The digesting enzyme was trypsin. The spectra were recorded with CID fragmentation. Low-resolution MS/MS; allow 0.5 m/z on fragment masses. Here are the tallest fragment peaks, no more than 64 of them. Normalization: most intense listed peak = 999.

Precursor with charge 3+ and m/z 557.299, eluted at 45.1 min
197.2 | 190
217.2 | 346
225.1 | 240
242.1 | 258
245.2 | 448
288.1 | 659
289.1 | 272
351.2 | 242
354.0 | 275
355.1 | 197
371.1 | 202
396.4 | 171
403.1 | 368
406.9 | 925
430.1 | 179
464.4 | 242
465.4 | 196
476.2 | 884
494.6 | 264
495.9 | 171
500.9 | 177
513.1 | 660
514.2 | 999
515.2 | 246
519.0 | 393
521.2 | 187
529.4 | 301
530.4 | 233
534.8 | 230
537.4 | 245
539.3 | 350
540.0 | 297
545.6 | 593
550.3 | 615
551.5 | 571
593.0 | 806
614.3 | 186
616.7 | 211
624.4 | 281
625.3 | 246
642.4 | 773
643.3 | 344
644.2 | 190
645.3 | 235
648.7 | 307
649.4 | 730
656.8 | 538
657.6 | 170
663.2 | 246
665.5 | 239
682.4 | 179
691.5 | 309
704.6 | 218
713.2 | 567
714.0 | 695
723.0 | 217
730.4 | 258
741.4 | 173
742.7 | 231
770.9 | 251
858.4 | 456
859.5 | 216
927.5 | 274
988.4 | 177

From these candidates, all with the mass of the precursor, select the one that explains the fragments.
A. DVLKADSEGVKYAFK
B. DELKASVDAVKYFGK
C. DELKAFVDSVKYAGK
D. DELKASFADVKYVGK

Option B, DELKASVDAVKYFGK.

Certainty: 99%
Peaks accounted for: {"217.2": "a2", "245.2": "b2", "351.2": "y3", "406.9": "y7 2+", "430.1": "b8 2+", "464.4": "y8 2+", "476.2": "y13 3+", "514.2": "y4", "515.2": "y4 isotope", "519.0": "y14 3+", "539.3": "b5-H2O", "593.0": "y11 2+", "624.4": "y5-H2O", "642.4": "y5", "643.3": "y5 isotope", "656.8": "y12 2+", "713.2": "y13 2+", "741.4": "y6", "858.4": "b8", "859.5": "b8 isotope", "927.5": "y8"}